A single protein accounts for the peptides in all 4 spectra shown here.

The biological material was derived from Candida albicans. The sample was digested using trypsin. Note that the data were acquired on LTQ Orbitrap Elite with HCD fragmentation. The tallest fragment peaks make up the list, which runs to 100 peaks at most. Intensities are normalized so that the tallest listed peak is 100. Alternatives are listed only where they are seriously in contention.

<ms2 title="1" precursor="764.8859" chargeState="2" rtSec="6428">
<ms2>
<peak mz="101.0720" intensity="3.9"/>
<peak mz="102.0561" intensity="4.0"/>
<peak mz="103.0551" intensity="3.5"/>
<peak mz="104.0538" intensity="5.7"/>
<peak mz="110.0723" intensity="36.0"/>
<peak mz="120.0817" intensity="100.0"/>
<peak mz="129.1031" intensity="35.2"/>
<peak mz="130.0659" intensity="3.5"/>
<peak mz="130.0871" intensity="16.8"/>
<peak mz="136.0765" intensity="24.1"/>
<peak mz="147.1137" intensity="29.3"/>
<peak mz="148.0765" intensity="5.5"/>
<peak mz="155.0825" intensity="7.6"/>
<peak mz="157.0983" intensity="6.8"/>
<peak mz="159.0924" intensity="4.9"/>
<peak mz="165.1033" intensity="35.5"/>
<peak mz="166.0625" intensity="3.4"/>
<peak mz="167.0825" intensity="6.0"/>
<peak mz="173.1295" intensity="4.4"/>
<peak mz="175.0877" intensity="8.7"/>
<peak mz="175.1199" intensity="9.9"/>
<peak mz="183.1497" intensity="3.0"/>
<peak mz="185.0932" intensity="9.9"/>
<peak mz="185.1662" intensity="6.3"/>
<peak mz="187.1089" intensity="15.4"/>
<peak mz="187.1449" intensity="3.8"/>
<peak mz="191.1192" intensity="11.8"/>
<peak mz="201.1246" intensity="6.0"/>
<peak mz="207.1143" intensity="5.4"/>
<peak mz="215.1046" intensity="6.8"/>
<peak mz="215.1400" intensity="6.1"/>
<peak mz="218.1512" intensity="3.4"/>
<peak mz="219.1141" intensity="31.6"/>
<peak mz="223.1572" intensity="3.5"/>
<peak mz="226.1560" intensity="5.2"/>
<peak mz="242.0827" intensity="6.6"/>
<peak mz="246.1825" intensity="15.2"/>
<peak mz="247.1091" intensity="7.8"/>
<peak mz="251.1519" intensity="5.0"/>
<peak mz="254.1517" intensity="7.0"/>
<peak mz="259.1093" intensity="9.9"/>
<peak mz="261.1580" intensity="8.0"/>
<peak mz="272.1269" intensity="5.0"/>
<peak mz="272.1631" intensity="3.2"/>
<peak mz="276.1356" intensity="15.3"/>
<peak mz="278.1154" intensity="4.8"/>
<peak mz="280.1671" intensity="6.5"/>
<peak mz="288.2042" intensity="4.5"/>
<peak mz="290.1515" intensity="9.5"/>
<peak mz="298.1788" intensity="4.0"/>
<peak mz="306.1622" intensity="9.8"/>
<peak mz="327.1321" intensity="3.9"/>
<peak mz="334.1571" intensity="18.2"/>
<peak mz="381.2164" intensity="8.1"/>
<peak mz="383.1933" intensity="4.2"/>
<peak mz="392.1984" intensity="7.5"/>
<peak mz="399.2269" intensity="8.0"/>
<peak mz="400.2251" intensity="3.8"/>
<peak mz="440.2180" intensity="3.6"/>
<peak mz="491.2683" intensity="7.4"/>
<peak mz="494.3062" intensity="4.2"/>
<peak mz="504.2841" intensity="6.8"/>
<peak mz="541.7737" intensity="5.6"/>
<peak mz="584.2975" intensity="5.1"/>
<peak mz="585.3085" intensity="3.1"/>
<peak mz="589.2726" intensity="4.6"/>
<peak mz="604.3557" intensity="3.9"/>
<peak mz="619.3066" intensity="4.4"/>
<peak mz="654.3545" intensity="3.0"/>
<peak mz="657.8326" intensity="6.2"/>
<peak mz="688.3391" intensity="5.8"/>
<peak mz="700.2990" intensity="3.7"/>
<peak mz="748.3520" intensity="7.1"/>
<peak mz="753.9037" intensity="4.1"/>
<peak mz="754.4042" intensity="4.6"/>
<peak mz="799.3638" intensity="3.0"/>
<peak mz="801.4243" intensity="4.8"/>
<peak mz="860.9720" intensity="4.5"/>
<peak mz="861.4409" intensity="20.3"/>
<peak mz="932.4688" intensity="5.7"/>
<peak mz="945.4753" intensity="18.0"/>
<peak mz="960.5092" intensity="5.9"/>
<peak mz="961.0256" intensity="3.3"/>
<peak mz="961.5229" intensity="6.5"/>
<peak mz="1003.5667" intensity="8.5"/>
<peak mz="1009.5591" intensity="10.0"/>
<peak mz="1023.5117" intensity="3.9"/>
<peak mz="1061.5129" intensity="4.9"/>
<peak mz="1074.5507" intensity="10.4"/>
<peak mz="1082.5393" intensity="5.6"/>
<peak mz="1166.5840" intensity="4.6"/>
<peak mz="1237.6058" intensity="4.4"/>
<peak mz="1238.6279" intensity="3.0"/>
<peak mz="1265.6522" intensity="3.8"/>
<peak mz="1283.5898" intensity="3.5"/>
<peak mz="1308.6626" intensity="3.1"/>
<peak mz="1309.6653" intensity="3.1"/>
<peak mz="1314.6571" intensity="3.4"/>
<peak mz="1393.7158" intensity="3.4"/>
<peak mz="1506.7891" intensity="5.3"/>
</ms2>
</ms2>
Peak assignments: [(102.0561, "Imm-E"), (104.0538, "Imm-M"), (110.0723, "Imm-H"), (120.0817, "Imm-F"), (129.1031, "y_1-H2O+"), (130.0871, "y_1-NH3+"), (147.1137, "y_1+"), (159.0924, "Imm-W"), (246.1825, "y_2+"), (306.1622, "a_2+"), (327.1321, "int PDN"), (334.1571, "b_2+"), (440.2180, "int PDNL"), (541.7737, "y_9++"), (584.2975, "b_4+"), (700.2990, "int PDNLME"), (945.4753, "y_8+"), (1023.5117, "b_8+"), (1082.5393, "y_9+"), (1283.5898, "b_10+")]
Suggested sequence: FWIHPDNLMEVK
Assignment confidence: 99%

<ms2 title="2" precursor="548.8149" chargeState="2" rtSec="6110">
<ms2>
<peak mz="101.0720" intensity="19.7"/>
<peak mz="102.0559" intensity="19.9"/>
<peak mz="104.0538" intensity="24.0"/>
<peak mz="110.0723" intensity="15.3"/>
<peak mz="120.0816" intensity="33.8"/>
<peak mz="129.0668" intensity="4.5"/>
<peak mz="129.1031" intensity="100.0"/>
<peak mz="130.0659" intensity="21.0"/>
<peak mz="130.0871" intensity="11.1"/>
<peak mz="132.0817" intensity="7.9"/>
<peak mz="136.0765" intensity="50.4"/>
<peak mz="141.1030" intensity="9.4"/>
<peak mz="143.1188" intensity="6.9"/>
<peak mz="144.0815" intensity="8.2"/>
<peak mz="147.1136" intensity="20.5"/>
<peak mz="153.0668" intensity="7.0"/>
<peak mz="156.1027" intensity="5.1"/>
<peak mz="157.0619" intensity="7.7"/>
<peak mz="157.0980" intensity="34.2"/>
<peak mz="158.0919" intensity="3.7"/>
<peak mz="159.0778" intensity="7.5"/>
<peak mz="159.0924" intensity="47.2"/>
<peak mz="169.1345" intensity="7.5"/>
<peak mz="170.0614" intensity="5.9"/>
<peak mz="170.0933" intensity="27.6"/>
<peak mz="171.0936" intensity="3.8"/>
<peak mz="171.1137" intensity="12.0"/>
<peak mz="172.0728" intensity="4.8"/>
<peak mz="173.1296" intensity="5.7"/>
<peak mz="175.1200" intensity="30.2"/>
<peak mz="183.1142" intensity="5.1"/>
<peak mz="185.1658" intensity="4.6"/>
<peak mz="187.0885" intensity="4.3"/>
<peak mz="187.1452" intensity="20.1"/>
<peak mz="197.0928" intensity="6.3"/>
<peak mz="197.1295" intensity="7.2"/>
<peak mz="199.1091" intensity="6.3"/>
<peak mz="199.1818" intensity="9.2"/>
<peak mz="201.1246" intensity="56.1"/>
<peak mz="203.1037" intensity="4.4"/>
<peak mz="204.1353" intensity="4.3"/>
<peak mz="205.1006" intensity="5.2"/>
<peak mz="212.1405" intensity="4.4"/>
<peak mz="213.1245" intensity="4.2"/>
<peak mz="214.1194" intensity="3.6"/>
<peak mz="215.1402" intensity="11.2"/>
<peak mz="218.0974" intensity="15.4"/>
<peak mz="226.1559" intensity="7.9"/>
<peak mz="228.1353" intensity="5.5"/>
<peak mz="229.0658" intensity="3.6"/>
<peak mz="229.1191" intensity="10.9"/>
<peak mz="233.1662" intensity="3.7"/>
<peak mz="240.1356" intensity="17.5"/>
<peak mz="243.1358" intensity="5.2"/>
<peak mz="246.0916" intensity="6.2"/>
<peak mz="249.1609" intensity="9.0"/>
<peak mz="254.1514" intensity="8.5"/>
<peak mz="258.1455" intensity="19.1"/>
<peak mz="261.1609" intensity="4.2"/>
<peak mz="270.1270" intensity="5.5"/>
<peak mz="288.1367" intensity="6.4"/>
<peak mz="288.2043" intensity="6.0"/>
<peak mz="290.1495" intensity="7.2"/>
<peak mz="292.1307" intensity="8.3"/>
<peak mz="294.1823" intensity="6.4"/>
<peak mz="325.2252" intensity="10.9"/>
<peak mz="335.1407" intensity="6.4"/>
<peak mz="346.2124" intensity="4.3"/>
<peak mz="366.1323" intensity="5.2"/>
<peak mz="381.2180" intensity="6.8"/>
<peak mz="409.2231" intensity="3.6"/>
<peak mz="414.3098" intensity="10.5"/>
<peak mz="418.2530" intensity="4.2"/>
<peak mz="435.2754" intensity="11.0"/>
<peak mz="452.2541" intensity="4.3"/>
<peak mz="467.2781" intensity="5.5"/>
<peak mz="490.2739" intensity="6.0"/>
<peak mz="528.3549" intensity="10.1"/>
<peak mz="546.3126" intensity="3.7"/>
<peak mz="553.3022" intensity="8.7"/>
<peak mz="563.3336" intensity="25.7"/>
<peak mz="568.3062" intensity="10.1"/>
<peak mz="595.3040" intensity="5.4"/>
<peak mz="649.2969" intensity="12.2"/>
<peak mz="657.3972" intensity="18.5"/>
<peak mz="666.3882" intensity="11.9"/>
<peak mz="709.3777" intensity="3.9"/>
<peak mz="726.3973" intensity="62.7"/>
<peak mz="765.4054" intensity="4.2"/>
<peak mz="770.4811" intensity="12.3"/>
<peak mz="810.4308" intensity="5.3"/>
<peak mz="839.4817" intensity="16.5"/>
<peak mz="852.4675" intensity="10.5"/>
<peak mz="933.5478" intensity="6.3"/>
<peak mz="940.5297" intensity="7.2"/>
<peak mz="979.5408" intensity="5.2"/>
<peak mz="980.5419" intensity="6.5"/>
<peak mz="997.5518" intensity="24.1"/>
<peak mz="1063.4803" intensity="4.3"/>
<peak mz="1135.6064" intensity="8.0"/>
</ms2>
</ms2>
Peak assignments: [(101.0720, "Imm-Q"), (120.0816, "Imm-F"), (129.1031, "a_2+"), (136.0765, "Imm-Y"), (157.0980, "b_2+"), (158.0919, "y_1-NH3+"), (175.1200, "y_1+"), (240.1356, "b_3-H2O+"), (258.1455, "b_3+"), (288.2043, "y_2+"), (435.2754, "y_3+"), (490.2739, "y_8-H2O++"), (563.3336, "y_4+"), (726.3973, "y_5+"), (839.4817, "y_6+"), (940.5297, "y_7+"), (979.5408, "y_8-H2O+"), (997.5518, "y_8+")]
Suggested sequence: VGTLYQFLR
Assignment confidence: 99%

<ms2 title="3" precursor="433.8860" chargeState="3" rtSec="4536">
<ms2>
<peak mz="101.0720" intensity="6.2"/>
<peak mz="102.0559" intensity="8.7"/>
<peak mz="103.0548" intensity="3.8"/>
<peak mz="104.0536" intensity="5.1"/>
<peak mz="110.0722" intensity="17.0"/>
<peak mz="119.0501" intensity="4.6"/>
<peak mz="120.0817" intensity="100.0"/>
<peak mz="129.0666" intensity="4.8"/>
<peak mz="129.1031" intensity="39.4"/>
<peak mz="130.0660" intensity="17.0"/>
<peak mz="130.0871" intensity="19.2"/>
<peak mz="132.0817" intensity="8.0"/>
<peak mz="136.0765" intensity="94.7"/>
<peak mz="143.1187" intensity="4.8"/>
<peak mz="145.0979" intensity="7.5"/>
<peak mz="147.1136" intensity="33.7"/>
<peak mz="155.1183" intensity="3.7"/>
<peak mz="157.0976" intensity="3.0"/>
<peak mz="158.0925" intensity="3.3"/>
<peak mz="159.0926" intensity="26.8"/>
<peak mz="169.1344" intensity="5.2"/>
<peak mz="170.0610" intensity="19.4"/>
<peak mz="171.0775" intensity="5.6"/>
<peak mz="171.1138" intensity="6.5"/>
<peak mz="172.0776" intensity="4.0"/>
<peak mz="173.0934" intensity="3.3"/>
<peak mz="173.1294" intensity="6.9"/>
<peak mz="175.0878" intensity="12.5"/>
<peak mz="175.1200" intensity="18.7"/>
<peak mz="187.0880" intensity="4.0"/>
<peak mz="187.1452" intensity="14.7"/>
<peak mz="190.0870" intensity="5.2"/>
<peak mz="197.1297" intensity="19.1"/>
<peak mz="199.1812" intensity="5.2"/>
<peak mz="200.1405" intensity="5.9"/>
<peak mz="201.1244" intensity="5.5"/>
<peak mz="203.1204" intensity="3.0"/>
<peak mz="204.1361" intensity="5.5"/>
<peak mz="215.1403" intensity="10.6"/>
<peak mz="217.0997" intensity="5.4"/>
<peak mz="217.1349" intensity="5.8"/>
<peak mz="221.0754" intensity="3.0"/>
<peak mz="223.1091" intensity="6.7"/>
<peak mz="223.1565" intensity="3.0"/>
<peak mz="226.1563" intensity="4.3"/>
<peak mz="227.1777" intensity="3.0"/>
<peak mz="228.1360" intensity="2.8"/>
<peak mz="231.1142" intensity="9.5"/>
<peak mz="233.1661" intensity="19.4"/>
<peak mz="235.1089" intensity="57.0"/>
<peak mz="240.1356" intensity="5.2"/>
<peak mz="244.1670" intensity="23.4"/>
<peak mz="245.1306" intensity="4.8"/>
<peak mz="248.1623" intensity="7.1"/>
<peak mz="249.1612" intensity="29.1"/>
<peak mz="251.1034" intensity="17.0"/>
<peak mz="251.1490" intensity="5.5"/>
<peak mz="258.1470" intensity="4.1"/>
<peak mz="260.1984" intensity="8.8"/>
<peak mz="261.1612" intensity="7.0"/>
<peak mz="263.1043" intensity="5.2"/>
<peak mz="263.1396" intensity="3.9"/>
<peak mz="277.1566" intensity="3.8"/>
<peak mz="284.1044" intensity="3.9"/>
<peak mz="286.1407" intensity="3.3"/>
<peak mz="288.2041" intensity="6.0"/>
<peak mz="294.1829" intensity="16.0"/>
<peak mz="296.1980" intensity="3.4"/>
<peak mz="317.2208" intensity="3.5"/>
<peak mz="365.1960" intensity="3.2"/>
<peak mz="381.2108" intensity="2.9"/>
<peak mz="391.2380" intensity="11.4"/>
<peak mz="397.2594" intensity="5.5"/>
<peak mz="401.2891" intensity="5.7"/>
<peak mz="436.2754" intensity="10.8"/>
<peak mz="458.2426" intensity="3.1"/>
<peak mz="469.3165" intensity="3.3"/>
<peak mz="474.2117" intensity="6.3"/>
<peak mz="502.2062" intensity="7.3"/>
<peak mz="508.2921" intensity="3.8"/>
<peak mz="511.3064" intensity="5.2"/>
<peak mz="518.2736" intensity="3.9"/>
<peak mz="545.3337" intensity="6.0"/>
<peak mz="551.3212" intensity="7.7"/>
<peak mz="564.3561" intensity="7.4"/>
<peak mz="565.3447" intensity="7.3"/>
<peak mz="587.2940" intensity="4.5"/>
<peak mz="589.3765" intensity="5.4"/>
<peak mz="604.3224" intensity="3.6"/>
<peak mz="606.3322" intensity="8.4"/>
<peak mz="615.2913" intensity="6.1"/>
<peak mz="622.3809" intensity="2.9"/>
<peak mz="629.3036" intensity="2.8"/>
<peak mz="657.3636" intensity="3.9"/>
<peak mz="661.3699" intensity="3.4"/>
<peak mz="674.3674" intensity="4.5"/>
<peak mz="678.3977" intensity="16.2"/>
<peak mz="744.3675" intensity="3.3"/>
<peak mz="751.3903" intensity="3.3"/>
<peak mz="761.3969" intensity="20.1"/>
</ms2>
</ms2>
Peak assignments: [(110.0722, "Imm-H"), (120.0817, "Imm-F"), (129.1031, "y_1-H2O+"), (130.0871, "y_1-NH3+"), (136.0765, "Imm-Y"), (147.1136, "y_1+"), (235.1089, "a_2+"), (260.1984, "y_2+"), (263.1043, "b_2+"), (365.1960, "int NHL"), (397.2594, "y_3+"), (502.2062, "int SYNH"), (511.3064, "y_4+"), (674.3674, "y_5+"), (744.3675, "y_6-NH3+"), (761.3969, "y_6+")]
Suggested sequence: DFYISYNHLK
Assignment confidence: 99%

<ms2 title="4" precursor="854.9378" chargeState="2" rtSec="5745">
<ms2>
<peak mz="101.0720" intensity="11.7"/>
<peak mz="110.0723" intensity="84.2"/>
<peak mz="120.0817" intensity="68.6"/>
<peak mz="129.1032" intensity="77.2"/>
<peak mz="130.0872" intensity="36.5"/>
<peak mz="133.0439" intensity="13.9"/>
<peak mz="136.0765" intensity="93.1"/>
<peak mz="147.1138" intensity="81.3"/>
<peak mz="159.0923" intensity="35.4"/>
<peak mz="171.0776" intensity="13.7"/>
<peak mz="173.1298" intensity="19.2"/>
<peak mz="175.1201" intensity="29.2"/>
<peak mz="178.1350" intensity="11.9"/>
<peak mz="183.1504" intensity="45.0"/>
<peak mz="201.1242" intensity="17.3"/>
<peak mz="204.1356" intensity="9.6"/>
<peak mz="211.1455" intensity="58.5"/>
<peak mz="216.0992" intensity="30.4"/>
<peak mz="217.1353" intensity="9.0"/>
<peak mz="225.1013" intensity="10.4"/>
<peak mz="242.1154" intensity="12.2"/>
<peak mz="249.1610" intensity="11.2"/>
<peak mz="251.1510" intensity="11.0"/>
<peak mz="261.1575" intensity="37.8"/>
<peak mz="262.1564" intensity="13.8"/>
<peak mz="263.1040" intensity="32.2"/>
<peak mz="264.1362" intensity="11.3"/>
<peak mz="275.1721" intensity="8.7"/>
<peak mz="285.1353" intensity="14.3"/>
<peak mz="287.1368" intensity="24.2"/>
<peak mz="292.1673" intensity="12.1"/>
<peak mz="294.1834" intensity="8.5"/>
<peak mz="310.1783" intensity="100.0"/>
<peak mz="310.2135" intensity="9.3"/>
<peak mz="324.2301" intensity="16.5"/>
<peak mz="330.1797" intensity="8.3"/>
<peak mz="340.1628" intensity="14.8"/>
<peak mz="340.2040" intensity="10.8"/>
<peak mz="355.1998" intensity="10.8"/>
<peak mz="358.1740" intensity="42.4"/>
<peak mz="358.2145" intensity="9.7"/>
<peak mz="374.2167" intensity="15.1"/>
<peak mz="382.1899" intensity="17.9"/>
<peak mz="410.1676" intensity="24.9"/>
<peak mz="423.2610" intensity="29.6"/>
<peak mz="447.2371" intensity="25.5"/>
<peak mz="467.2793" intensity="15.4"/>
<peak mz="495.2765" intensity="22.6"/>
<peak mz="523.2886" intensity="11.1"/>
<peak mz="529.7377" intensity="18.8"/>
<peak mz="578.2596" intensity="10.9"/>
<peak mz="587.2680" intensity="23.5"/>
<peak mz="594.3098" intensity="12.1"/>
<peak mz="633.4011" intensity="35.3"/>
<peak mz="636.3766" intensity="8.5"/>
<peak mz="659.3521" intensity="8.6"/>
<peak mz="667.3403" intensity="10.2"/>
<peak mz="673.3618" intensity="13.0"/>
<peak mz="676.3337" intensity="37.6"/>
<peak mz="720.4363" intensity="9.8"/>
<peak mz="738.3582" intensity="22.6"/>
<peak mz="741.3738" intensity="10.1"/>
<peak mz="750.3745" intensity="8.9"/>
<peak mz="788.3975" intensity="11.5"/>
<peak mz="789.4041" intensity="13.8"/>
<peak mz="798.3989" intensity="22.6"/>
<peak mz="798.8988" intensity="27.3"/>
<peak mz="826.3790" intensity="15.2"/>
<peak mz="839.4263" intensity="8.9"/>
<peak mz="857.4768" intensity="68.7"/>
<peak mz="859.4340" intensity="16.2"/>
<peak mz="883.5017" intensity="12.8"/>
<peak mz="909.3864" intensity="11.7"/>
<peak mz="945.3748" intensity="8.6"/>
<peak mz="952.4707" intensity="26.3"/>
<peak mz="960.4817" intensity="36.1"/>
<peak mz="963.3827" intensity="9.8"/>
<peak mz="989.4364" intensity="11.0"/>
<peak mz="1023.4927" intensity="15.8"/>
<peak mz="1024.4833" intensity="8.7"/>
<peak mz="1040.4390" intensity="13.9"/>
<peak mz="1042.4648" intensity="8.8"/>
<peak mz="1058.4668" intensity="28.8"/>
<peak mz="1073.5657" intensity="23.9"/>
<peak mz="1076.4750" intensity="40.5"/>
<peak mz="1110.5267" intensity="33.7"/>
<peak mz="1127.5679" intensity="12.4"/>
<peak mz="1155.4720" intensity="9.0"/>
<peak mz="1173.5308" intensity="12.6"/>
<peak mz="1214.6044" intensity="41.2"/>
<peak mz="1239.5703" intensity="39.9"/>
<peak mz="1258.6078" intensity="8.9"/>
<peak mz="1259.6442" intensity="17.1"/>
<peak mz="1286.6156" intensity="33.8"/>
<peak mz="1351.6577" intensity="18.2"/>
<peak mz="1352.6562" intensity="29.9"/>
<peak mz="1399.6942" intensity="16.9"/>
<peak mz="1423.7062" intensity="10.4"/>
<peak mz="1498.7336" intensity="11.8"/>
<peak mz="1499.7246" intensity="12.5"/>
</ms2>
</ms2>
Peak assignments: [(110.0723, "Imm-H"), (120.0817, "Imm-F"), (129.1032, "y_1-H2O+"), (130.0872, "y_1-NH3+"), (136.0765, "Imm-Y"), (147.1138, "y_1+"), (183.1504, "a_2+"), (211.1455, "b_2+"), (225.1013, "int HS"), (285.1353, "int FH"), (292.1673, "y_2-H2O+"), (310.1783, "y_2+"), (324.2301, "int PLL"), (340.2040, "b_3-H2O+"), (358.2145, "b_3+"), (382.1899, "int PFH"), (423.2610, "y_3+"), (467.2793, "a_4+"), (495.2765, "b_4+"), (529.7377, "b_9-H2O++"), (578.2596, "b_10-H2O++"), (587.2680, "b_10++"), (633.4011, "y_5+"), (676.3337, "y_11++"), (720.4363, "y_6+"), (798.3989, "y_13++"), (798.8988, "y_13++ isotope"), (826.3790, "b_7+"), (883.5017, "y_7+"), (989.4364, "b_8+"), (1058.4668, "b_9-H2O+"), (1076.4750, "b_9+"), (1127.5679, "y_9+"), (1173.5308, "b_10+"), (1214.6044, "y_10+"), (1286.6156, "b_11+"), (1351.6577, "y_11+"), (1352.6562, "y_11+ isotope"), (1399.6942, "b_12+"), (1498.7336, "y_12+"), (1499.7246, "y_12+ isotope")]
Suggested sequence: LPFHSEDYSPLLYK
Assignment confidence: 99%

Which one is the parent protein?
Vacuolar transporter chaperone (VTC3, A0A1D8PSJ6).

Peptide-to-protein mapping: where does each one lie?
DFYISYNHLK (17-26), LPFHSEDYSPLLYK (143-156), VGTLYQFLR (157-165), FWIHPDNLMEVK (194-205).

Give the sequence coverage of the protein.
The peptides cover 45 of the 784 residues, i.e. 6%.